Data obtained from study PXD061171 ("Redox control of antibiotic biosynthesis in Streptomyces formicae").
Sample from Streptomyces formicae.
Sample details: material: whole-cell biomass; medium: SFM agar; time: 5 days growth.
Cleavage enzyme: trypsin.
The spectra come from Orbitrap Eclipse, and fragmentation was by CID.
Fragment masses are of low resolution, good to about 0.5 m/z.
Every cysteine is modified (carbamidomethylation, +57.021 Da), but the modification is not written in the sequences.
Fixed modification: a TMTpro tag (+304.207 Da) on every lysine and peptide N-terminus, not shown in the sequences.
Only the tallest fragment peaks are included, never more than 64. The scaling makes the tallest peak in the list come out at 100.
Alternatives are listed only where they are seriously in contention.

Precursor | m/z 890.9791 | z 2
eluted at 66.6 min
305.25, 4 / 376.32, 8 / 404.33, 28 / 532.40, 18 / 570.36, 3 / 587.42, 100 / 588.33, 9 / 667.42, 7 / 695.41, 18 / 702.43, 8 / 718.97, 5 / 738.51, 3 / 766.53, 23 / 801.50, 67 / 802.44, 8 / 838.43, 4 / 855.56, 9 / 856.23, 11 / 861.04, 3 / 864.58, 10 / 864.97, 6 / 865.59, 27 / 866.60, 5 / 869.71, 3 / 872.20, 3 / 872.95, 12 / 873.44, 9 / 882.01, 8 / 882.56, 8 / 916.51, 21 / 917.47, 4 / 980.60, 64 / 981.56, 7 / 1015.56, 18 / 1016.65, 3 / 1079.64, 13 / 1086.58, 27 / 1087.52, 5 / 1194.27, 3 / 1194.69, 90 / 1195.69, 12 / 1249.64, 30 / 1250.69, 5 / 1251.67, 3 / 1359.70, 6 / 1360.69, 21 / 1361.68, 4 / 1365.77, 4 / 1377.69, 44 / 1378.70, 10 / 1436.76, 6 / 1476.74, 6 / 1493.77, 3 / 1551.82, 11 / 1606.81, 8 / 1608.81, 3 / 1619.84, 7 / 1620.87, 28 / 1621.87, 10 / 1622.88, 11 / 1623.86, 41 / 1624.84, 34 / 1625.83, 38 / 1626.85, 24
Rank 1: VQYAVDVDGNAGLR
Certainty: high
Other candidates: n/a
Mods: only the fixed ones; Calculated mass: 1779.9440 Da; Precursor mass error: -0.2 ppm; Backbone bonds with an ion: 13 of 13; From protein: RNA methyltransferase, TrmA family (KY5_6029, A0A291QHQ1); Position in protein: 166-179; Taxon: Streptomyces formicae
Peak assignments:
  587.42 y6
  702.43 y7
  801.50 y8
  916.51 y9
  1015.56 y10
  1086.58 y11
  1249.64 y12
  1377.69 y13
  404.33 b1
  532.40 b2
  695.41 b3
  766.53 b4
  865.59 b5
  980.60 b6
  1079.64 b7
  1194.69 b8
  1251.67 b9
  1365.77 b10
  1436.76 b11
  1493.77 b12
  1606.81 b13
  570.36 y6-NH3
  1359.70 y13-H2O
  1360.69 y13-NH3
  1476.74 b12-NH3
  376.32 a1
  667.42 a3
  738.51 a4
  882.01 precursor-H2O^2
  588.33 y6 13C
  802.44 y8 13C
  866.60 b5 13C
  917.47 y9 13C
  981.56 b6 13C
  1016.65 y10 13C
  1087.52 y11 13C
  1195.69 b8 13C
  1250.69 y12 13C
  1361.68 y13-NH3 13C
  1378.70 y13 13C